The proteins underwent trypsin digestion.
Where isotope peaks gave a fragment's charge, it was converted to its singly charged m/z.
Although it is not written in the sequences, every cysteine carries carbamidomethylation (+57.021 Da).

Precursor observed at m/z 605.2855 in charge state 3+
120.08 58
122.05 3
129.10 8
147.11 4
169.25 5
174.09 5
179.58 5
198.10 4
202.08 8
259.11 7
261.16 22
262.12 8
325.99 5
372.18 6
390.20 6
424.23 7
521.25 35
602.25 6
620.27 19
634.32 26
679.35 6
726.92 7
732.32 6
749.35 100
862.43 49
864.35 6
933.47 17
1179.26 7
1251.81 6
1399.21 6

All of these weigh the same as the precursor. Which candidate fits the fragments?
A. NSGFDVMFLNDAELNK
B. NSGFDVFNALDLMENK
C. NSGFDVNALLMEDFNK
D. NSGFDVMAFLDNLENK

Answer: B

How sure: 0.99
What each peak is: 749.35: y6; 120.08: imm(F); 862.43: y7; 634.32: y5; 261.16: y2; 620.27: b6; 933.47: y8; 202.08: b2; 262.12: int FN; 129.10: y1-H2O; 259.11: b3; 372.18: y3-H2O; 602.25: b6-H2O; 864.35: b8-NH3; 732.32: y6-NH3; 390.20: y3; 174.09: a2; 147.11: y1